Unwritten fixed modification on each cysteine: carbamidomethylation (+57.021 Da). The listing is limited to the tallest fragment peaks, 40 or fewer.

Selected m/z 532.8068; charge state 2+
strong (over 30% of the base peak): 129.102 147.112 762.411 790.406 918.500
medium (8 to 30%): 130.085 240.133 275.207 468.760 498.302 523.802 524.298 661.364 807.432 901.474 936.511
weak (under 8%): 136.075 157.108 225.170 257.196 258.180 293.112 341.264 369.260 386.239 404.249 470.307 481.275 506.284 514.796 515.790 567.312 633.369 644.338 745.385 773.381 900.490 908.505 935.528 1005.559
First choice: RLVEYEKK (0.99)
Elemental formula: C48H81N13O14 | Calculated mass: 1063.6026 Da | Precursor mass error: -3.3 ppm | Cleavages seen: 6 of 7 | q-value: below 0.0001 | Taxon: Flavobacterium johnsoniae | Precursor neutral mass: 1063.599 Da | Residues the ladder does not order: L2-V3
Identified fragments: y1 at 147.112, y2 at 275.207, y3 at 404.249, y4 at 567.312, y7 at 908.505, b3 at 369.260, b4 at 498.302, b5 at 661.364, b6 at 790.406, b7 at 918.500, y1-H2O at 129.102, y1-NH3 at 130.085, y2-H2O at 257.196, y2-NH3 at 258.180, y3-H2O at 386.239, b4-NH3 at 481.275, b5-NH3 at 644.338, b6-NH3 at 773.381, b7-H2O at 900.490, b7-NH3 at 901.474, a3 at 341.264, a4 at 470.307, a5 at 633.369, a6 at 762.411, prec-H2O 2+ at 523.802, prec-NH3 2+ at 524.298, int. EY at 293.112, immonium Y at 136.075

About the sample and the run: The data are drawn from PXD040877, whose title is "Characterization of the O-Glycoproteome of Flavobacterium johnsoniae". Organism of origin: Flavobacterium johnsoniae UW101. The sample: strain: UW101; extract: SDS-PAGE gel bands, trypsin digest. The protease here was trypsin. Spectrometer: Orbitrap Fusion Lumos.